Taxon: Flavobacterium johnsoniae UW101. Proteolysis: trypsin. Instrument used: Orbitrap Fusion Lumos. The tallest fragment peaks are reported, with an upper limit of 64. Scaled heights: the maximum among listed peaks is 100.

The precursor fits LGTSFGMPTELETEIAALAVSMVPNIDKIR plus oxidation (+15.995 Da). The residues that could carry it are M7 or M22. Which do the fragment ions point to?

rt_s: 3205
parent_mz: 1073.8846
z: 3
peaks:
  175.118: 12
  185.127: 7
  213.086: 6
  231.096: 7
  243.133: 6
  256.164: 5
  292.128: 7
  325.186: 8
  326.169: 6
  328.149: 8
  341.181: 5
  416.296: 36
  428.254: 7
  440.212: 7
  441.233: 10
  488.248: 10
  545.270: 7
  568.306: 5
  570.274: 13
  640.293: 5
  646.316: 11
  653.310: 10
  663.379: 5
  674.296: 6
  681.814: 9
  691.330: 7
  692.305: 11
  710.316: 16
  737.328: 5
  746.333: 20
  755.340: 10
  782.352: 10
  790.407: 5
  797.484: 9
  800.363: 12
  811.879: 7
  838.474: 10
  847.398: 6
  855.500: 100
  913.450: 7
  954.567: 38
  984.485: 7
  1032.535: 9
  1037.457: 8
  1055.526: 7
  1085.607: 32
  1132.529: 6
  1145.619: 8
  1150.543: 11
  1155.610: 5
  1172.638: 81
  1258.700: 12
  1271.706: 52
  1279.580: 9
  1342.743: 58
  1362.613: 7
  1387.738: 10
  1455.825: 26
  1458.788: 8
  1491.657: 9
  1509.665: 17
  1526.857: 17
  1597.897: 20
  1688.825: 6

M7 carries the modification: LGTSFGM[Oxidation]PTELETEIAALAVSMVPNIDKIR. y10 at 1172.638, y11 at 1271.706 and y12 at 1342.743 will fit M7 but will not fit M22.

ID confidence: confident
Marked peaks: 175.118 y1 | 416.296 y3 | 855.500 y7 | 428.254 y7²⁺ | 954.567 y8 | 1085.607 y9 | 1172.638 y10 | 1271.706 y11 | 1342.743 y12 | 1455.825 y13 | 1526.857 y14 | 1597.897 y15 | 710.316 b7 | 1037.457 b10 | 1150.543 b11 | 1279.580 b12 | 1509.665 b14 | 838.474 y7-NH3 | 1155.610 y10-NH3 | 341.181 b4-H2O | 488.248 b5-H2O | 545.270 b6-H2O | 646.316 b7-CH4SO | 692.305 b7-H2O | 1132.529 b11-H2O | 1362.613 b13-H2O | 1491.657 b14-H2O | 185.127 internal-IA | 213.086 internal-TE-H2O | 231.096 internal-TE | 243.133 internal-EL | 256.164 internal-IAA | 292.128 internal-SFG | 325.186 internal-PNI | 328.149 internal-PTE | 440.212 internal-PNID | 441.233 internal-PTEL | 568.306 internal-PNIDK | 570.274 internal-PTELE